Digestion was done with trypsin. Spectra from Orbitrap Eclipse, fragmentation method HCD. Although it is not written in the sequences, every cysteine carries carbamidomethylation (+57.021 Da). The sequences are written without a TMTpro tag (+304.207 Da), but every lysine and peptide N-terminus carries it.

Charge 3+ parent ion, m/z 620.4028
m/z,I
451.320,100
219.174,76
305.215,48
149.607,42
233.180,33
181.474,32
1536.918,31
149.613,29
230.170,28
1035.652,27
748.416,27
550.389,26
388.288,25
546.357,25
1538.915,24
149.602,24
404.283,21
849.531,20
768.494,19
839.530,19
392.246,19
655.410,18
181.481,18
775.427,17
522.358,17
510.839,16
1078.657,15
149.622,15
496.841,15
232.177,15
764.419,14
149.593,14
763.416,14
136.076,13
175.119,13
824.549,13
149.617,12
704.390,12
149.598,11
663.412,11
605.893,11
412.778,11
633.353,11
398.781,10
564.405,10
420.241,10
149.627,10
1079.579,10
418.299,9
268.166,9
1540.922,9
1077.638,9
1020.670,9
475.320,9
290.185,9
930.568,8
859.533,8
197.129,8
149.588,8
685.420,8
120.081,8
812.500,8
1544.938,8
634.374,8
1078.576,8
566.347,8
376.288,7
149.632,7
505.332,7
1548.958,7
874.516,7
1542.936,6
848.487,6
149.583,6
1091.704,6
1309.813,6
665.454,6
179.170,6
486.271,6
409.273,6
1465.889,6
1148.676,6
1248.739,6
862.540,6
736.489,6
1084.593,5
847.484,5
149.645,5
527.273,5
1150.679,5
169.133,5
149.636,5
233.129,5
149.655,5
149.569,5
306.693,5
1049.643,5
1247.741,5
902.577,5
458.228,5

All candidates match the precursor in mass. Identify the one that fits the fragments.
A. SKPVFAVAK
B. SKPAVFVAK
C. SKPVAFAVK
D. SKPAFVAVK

Chosen: C (SKPVAFAVK). Counting the matched b and y ions gives 9 for A, 9 for B, 14 for C and 8 for D.

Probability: 0.99
Assigned peaks: 451.32 -> y1, 305.22 -> intact tag, 1035.65 -> y7, 550.39 -> y2, 546.36 -> b5 2+, 768.49 -> y4, 839.53 -> y5, 392.25 -> b1, 655.41 -> b7 2+, 510.84 -> b4 2+, 824.55 -> b2, 412.78 -> b2 2+, 268.17 -> internal PVA, 1020.67 -> b4, 120.08 -> imm F, 1091.70 -> b5, 1309.81 -> b7, 486.27 -> internal PVAFA